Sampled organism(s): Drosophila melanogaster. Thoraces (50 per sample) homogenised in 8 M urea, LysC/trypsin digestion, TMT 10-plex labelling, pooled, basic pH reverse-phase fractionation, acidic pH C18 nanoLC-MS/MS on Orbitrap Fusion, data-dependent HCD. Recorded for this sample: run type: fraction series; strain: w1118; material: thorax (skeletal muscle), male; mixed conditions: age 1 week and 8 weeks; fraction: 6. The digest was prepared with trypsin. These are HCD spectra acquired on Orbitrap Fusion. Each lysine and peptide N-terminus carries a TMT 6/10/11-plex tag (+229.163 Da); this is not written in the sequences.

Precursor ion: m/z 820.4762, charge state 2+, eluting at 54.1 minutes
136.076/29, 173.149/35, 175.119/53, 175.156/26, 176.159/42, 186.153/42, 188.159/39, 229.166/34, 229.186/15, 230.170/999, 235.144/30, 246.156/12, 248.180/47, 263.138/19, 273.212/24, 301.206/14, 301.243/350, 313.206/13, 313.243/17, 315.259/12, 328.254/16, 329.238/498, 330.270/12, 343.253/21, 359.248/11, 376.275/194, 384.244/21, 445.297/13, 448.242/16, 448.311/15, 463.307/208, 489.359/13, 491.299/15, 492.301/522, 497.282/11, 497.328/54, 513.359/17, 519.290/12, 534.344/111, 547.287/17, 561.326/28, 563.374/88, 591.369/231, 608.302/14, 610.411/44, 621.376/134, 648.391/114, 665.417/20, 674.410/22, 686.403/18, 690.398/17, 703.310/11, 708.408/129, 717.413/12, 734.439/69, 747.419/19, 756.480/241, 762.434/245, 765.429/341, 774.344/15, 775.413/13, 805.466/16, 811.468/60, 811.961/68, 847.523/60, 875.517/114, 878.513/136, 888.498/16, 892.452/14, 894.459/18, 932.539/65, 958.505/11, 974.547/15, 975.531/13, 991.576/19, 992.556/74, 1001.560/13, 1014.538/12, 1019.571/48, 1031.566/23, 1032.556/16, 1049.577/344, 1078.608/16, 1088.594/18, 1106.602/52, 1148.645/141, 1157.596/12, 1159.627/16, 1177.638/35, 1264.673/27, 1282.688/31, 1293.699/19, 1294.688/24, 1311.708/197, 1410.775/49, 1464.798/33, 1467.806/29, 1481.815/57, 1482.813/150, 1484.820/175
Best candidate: VYVGNLGSSASK (near certain)
PTMs: only the fixed ones | Elemental formula: C67[13C]8H124N16[15N]2O22 | Monoisotopic mass: 1638.9347 Da | Precursor error: +1.9 ppm | Matched intensity: 78% | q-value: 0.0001
Annotation: 136.076 imm. Y, 230.170 intact tag, 235.144 internal-YV-CO, 263.138 internal-YV, 301.243 a1, 329.238 b1, 359.248 y1-NH3, 376.275 y1, 445.297 y2-H2O, 463.307 y2, 492.301 b2, 534.344 y3, 563.374 a3, 591.369 b3, 621.376 y4, 648.391 b4, 690.398 y5-H2O, 708.408 y5, 734.439 a5, 747.419 y6-H2O, 762.434 b5, 765.429 y6, 811.468 prec-H2O^2, 811.961 prec-NH3^2, 847.523 a6, 875.517 b6, 878.513 y7, 932.539 b7, 974.547 y8-H2O, 975.531 y8-NH3, 991.576 a8, 992.556 y8, 1001.560 b8-H2O, 1019.571 b8, 1031.566 y9-H2O, 1032.556 y9-NH3, 1049.577 y9, 1078.608 a9, 1088.594 b9-H2O, 1106.602 b9, 1148.645 y10, 1159.627 b10-H2O, 1177.638 b10, 1264.673 b11, 1293.699 y11-H2O, 1294.688 y11-NH3, 1311.708 y11